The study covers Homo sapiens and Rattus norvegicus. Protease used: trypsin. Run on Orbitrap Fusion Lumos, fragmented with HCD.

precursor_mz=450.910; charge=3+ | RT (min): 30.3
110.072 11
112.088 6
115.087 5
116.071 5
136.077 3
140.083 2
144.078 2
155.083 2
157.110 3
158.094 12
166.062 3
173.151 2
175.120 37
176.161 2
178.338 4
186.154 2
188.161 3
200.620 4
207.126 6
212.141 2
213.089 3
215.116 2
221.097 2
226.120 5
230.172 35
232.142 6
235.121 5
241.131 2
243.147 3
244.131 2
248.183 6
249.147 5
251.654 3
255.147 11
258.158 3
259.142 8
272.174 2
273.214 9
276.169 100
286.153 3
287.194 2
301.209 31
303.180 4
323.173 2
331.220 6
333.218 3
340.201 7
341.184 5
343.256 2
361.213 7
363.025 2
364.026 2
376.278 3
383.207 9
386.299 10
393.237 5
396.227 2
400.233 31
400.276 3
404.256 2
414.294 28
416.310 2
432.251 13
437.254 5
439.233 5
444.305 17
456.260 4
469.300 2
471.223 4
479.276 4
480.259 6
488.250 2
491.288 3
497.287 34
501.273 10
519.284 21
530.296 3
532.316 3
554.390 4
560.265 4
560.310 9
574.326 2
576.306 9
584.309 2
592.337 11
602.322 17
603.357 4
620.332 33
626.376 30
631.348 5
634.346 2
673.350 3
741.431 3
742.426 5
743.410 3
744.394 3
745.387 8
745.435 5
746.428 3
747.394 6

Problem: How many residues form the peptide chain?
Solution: 11 residues long.

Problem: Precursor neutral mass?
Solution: Neutral mass = 3 × (m/z − 1.00728) = 1349.708 Da.

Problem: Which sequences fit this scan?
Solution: [+229.1629]-MASTPHPPGAR
Confidence: almost certain, 99%

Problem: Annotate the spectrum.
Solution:
y1	175.120
cleaved tag	230.172
y5	497.287
b4	620.332
y4	400.233
b3	519.284
b4-H2O	602.322
b2	432.251
y1-NH3	158.094
immonium H	110.072
a4	592.337
b3-H2O	501.273
y4-NH3	383.207
b1	361.213
y5-NH3	480.259
immonium R-NH3	112.088
int. PGA	226.120
y5²⁺	249.147
y3	303.180
y4²⁺	200.620
y1-H2O	157.110
a3	491.288
y3-NH3	286.153
a1	333.218
a2	404.256
y6	634.346
int. PPGA	323.173

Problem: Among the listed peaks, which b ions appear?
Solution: b1, b2, b3 and b4.

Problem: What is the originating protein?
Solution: Glutaminyl-peptide cyclotransferase (QPCT, Q16769, Homo sapiens), residues 223 to 233.

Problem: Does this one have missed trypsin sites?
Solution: The peptide contains none.

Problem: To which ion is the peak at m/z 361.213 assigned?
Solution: The ion observed at m/z 361.213 is b1. It represents the first residue (M), charge 1+.